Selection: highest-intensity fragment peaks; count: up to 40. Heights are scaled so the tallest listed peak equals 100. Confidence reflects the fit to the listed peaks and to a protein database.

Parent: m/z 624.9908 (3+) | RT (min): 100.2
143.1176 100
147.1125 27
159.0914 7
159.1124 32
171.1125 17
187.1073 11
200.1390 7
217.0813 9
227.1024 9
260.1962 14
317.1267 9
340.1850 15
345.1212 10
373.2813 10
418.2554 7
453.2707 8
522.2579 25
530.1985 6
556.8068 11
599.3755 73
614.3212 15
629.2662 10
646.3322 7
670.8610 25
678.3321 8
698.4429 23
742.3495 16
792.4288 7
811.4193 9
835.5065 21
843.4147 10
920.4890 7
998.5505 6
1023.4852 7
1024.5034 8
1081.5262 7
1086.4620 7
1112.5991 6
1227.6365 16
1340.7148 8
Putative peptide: GIC(diox)NLLDNYHVPELIK [probable]
Mods: dioxidation on C3
Chemical formula: C83H133N21O26S
Theoretical neutral mass: 1871.9451 Da
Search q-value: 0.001
Protein match: Leucine-rich PPR motif-containing protein, mitochondrial (Lrpprc, Q5SGE0)
Protein positions: 624-639
Precursor neutral mass: 1871.951 Da
Order not shown by the fragments: G1-I2, C3-L5, N8-Y9, P12-E13
Explained peaks:
143.1176 100 a(2)
147.1125 27 y(1)
159.0914 7 none
159.1124 32 none
171.1125 17 b(2)
187.1073 11 none
200.1390 7 none
217.0813 9 none
227.1024 9 internal PE
260.1962 14 y(2)
317.1267 9 none
340.1850 15 internal PEL
345.1212 10 none
373.2813 10 y(3)
418.2554 7 y(7)++
453.2707 8 internal PELI
522.2579 25 none
530.1985 6 internal DNYH
556.8068 11 y(9)++
599.3755 73 y(5)
614.3212 15 y(10)++
629.2662 10 none
646.3322 7 none
670.8610 25 y(11)++
678.3321 8 none
698.4429 23 y(6)
742.3495 16 none
792.4288 7 none
811.4193 9 none
835.5065 21 y(7)
843.4147 10 y(14)-NH3++
920.4890 7 none
998.5505 6 none
1023.4852 7 none
1024.5034 8 none
1081.5262 7 none
1086.4620 7 none
1112.5991 6 y(9)
1227.6365 16 y(10)
1340.7148 8 y(11)

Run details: Origin (species): Rattus norvegicus. The study asks how the activated GLP-1 receptor in pancreatic beta cells links to mitochondrial remodelling. Anti-FLAG co-immunoprecipitates from rat INS-1 832/3 cells stably expressing SNAP/FLAG-tagged human GLP-1R were analysed by label-free LC-MS/MS to define receptor interactors under vehicle versus brief agonist stimulation. Proteolysis was carried out with trypsin. Instrument used: Q Exactive. Fragmentation used: HCD.